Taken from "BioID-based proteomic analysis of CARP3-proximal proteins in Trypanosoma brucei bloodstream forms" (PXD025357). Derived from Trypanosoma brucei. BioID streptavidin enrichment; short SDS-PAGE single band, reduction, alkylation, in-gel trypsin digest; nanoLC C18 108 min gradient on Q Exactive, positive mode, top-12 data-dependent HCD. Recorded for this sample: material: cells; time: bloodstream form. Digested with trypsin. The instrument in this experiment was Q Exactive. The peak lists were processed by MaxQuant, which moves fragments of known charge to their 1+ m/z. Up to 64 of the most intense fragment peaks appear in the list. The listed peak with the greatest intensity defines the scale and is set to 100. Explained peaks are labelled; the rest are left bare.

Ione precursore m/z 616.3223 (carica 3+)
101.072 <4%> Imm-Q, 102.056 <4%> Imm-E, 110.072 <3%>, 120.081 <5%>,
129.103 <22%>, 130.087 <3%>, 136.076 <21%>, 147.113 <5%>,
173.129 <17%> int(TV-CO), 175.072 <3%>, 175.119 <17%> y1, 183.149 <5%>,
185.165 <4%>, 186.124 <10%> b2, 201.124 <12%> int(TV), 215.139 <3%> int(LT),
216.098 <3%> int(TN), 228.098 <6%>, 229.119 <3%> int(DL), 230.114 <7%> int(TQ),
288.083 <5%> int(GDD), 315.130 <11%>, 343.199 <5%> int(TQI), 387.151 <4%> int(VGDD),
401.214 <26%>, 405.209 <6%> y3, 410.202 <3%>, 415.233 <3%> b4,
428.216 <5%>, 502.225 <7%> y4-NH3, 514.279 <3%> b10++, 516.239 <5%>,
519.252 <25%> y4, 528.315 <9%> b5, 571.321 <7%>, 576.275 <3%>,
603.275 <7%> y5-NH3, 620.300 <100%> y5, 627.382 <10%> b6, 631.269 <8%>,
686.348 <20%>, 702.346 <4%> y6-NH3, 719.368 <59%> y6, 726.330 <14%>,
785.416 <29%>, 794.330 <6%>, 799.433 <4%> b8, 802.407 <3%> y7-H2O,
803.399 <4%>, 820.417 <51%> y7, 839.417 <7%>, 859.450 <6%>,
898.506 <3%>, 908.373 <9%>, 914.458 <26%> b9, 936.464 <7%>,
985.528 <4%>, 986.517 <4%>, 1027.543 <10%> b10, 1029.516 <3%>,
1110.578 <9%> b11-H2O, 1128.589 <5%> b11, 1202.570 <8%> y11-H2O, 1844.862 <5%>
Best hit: GKTQIVGDDLTVTNTER - 98%
Mods: none
Precursor error: +1.0 ppm
Matched intensity: 63%
Organism: Trypanosoma brucei
Residues whose order the peaks leave open: G1-K2, T3-Q4, G7-D8, T15-E16